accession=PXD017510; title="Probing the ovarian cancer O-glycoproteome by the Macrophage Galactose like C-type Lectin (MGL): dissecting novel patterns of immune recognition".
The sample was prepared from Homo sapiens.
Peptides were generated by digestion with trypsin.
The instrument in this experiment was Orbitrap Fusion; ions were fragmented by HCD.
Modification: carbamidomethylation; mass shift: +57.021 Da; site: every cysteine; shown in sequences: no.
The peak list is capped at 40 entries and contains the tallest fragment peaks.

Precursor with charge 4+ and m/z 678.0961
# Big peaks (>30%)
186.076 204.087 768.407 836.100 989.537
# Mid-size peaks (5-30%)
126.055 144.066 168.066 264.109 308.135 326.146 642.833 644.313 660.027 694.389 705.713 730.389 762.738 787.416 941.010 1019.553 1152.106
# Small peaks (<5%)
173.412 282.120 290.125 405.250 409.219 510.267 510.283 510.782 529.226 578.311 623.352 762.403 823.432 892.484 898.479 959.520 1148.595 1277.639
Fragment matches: 405.250 -> int. PPPL | 409.219 -> y3 | 510.267 -> y4 | 510.283 -> y9 2+ | 510.782 -> y9 2+ isotope | 623.352 -> y5 | 660.027 -> y18 3+ | 694.389 -> y6 | 705.713 -> y19 3+ | 787.416 -> y14 2+ | 823.432 -> y7 | 892.484 -> y16 2+ | 941.010 -> y17 2+ | 989.537 -> y18 2+ | 1019.553 -> y9 | 1148.595 -> y10 | 1277.639 -> y11
What it could be:
1) S(hexnac)T(hexnac)HPPPLPAKEEPVEALTFSR, 85%
2) other, 15%
Mods: an N-acetylhexosamine on S1 and an N-acetylhexosamine on T2 | Intensity explained: 26% | Bonds covered: 13 of 20 | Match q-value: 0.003 | Measured neutral mass: 2708.355 Da | Stretches of unproven order: S1-T2, P6-L7, P8-K10, P13-V14, F19-R21